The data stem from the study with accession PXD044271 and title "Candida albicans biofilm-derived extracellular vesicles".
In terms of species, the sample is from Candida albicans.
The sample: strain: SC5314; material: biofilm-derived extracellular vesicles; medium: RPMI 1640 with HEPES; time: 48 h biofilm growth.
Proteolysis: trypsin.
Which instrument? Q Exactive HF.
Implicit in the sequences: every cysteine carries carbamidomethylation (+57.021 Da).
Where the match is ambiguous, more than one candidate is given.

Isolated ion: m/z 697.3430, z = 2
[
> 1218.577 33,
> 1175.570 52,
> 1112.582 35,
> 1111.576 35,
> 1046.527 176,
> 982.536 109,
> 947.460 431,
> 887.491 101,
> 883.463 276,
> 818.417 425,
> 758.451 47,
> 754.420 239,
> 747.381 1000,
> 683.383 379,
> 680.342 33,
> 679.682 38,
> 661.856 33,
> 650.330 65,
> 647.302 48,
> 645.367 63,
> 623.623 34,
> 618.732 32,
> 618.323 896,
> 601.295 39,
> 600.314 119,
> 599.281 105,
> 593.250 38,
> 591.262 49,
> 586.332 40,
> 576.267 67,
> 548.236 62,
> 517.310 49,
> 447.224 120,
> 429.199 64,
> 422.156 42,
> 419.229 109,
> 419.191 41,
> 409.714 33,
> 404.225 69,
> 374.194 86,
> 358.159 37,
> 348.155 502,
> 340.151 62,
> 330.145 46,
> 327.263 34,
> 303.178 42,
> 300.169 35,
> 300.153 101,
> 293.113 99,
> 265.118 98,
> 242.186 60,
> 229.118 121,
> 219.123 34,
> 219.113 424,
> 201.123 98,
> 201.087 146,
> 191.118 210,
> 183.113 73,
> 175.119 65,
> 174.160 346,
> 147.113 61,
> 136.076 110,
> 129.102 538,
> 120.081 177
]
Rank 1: FAEVEAPSGM(ox)IAR, 0.99
Monoisotopic mass: 1392.6708 Da
Explained intensity: 63%
Bonds covered: 7 of 12
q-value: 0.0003
Observed mass: 1392.671 Da
Order not fixed by the main ion series: F1-A2, S8-A12
What each peak is:
[
> 1218.577 33 = ?,
> 1175.570 52 = y11,
> 1112.582 35 = y11-CH4SO iso1,
> 1111.576 35 = y11-CH4SO,
> 1046.527 176 = y10,
> 982.536 109 = y10-CH4SO,
> 947.460 431 = y9,
> 887.491 101 = ?,
> 883.463 276 = y9-CH4SO,
> 818.417 425 = y8,
> 758.451 47 = ?,
> 754.420 239 = y8-CH4SO,
> 747.381 1000 = y7,
> 683.383 379 = y7-CH4SO,
> 680.342 33 = ?,
> 679.682 38 = ?,
> 661.856 33 = ?,
> 650.330 65 = y6,
> 647.302 48 = b6,
> 645.367 63 = ?,
> 623.623 34 = ?,
> 618.732 32 = ?,
> 618.323 896 = ?,
> 601.295 39 = ?,
> 600.314 119 = ?,
> 599.281 105 = ?,
> 593.250 38 = ?,
> 591.262 49 = ?,
> 586.332 40 = y6-CH4SO,
> 576.267 67 = b5,
> 548.236 62 = ?,
> 517.310 49 = ?,
> 447.224 120 = b4,
> 429.199 64 = int(AEVE),
> 422.156 42 = ?,
> 419.229 109 = a4,
> 419.191 41 = ?,
> 409.714 33 = y8²⁺,
> 404.225 69 = ?,
> 374.194 86 = y7²⁺,
> 358.159 37 = int(EVE),
> 348.155 502 = b3,
> 340.151 62 = int(EVE-H2O),
> 330.145 46 = b3-H2O,
> 327.263 34 = ?,
> 303.178 42 = ?,
> 300.169 35 = ?,
> 300.153 101 = int(AEV),
> 293.113 99 = ?,
> 265.118 98 = ?,
> 242.186 60 = ?,
> 229.118 121 = int(EV),
> 219.123 34 = ?,
> 219.113 424 = b2,
> 201.123 98 = int(EV-CO),
> 201.087 146 = int(AE),
> 191.118 210 = a2,
> 183.113 73 = ?,
> 175.119 65 = y1,
> 174.160 346 = ?,
> 147.113 61 = ?,
> 136.076 110 = ?,
> 129.102 538 = ?,
> 120.081 177 = immonium F
]